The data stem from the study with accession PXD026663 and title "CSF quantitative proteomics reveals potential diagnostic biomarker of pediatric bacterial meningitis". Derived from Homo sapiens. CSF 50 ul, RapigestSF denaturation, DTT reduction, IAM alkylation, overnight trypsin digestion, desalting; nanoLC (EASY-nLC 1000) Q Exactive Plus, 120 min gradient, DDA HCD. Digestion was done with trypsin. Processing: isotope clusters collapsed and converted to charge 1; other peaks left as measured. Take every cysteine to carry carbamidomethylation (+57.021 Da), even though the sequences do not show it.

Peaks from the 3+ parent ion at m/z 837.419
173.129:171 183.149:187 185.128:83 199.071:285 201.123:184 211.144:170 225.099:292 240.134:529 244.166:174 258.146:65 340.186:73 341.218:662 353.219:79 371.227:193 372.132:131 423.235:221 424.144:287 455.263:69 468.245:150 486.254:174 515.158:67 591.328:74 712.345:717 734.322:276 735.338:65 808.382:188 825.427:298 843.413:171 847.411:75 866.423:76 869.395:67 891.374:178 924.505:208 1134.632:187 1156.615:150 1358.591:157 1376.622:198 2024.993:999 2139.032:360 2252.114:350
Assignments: int PL-28 = 183.149, int PL = 211.144, b2-18 = 240.134, y2 = 244.166, b2 = 258.146, b6-17^2 = 340.186, y3 = 341.218, b3-18 = 353.219, b3 = 371.227, int PCN = 372.132, y4 = 455.263, b4-18 = 468.245, b4 = 486.254, y6 = 712.345, b7 = 825.427, b15^2 = 843.413, b8 = 924.505, y10 = 1134.632, b12-18 = 1358.591, b12 = 1376.622, y18 = 2024.993
Best match: EKIDPLEVEEGDPIVLPCNPPK and a sodium ion in place of a proton (+21.982 Da), position not fixed by the fragments
Confidence: 90%
Protein: Neural cell adhesion molecule L1-like protein (CHL1, O00533) | Location: 136-157 | Measured neutral mass: 2509.235 Da